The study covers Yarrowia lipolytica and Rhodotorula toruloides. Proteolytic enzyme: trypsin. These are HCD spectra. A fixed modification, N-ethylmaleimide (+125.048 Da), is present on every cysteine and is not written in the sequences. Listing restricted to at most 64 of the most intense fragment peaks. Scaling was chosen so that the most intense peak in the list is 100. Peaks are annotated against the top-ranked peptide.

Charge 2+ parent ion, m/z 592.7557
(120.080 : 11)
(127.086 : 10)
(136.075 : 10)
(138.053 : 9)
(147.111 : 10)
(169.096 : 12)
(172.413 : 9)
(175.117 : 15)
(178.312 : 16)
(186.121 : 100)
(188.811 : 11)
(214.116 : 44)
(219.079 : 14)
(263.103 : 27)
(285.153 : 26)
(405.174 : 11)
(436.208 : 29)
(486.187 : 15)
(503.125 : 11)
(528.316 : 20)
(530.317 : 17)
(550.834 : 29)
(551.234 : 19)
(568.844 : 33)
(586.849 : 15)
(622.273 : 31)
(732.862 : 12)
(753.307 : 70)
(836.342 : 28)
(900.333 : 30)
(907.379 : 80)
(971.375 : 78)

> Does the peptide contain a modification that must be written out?
Yes - oxidation on M4.

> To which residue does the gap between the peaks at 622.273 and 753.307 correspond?
The separation is 131.034, consistent with methionine (M) at residue mass 131.040.

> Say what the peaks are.
175.12 y1, 436.21 y4, 551.23 y5, 622.27 y6, 753.31 y7, 900.33 y8, 971.38 y9, 486.19 y9++, 214.12 b2, 285.15 b3, 836.34 y8-CH4SO, 907.38 y9-CH4SO, 186.12 a2, 219.08 internal AM[Oxidation]

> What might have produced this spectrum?
NVAM[Oxidation]MADSSSR - 98%

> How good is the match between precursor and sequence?
The error is +0.6 ppm, given a calculated m/z of 592.7554.

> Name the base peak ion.
Ion a2 is the peak at m/z 186.121: the first 2 residues (NV), charge 1+, minus CO.

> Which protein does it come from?
V-type proton ATPase catalytic subunit A (Rt10032_c08g3656, A0A511KGY8, Rhodotorula toruloides), residues 344 to 354; it is shared, with other genes numbering 3.

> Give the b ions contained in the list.
b2 and b3.